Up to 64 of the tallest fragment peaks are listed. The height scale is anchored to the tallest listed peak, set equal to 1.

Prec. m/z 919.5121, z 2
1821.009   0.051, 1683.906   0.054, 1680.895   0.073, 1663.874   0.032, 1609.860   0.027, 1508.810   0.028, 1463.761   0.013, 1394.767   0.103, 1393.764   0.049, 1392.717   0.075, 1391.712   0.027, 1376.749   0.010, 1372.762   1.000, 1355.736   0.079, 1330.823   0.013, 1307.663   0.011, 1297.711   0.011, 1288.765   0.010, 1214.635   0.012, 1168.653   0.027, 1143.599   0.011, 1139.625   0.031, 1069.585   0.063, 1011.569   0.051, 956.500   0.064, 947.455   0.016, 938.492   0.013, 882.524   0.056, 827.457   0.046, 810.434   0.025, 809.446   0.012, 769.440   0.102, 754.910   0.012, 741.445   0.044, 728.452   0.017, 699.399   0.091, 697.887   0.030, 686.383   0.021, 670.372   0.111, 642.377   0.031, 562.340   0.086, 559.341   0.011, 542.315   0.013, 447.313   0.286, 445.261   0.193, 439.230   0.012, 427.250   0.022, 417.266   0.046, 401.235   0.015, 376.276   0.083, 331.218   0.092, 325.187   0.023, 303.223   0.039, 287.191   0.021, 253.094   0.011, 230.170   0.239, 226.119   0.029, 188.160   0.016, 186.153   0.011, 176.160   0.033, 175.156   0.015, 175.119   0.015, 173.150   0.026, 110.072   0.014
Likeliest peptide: (+229.16)-TNPQVIEQHDAK(+229.16) (0.99)
Mods: a TMT 6/10/11-plex tag on the N-terminus and a TMT 6/10/11-plex tag on K12
Molecular formula: C74[13C]8H134N20[15N]2O25
Calculated mass: 1837.0100 Da
Cleavages seen: 11 of 11
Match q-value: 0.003
Species: Staphylococcus aureus
Stretches of unproven order: none
Annotation:
- y_2, 447.31
- cleaved tag, 230.17
- b_2, 445.26
- b_4, 670.37
- b_5, 769.44
- b_1, 331.22
- y_4, 699.40
- y_3, 562.34
- y_1, 376.28
- y_6, 956.50
- y_7, 1069.59
- b_6, 882.52
- b_7, 1011.57
- y_10, 1393.76
- a_2, 417.27
- y_5, 827.46
- a_5, 741.45
- a_1, 303.22
- a_4, 642.38
- b_8, 1139.63
- int(PQ), 226.12
- y_8, 1168.65
- b_10, 1391.71
- y_5-NH3, 810.43
- int(PQV), 325.19
- b_2-H2O, 427.25
- immonium H, 110.07
- y_6-H2O, 938.49
- b_3, 542.32
- int(NPQV), 439.23
- y_5-H2O, 809.45
- int(HD), 253.09
- y_10-NH3, 1376.75

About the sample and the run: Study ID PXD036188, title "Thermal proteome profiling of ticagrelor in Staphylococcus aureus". This sample is of Staphylococcus aureus origin. Proteins were cut into peptides with trypsin. Mass spectrometer: Q Exactive.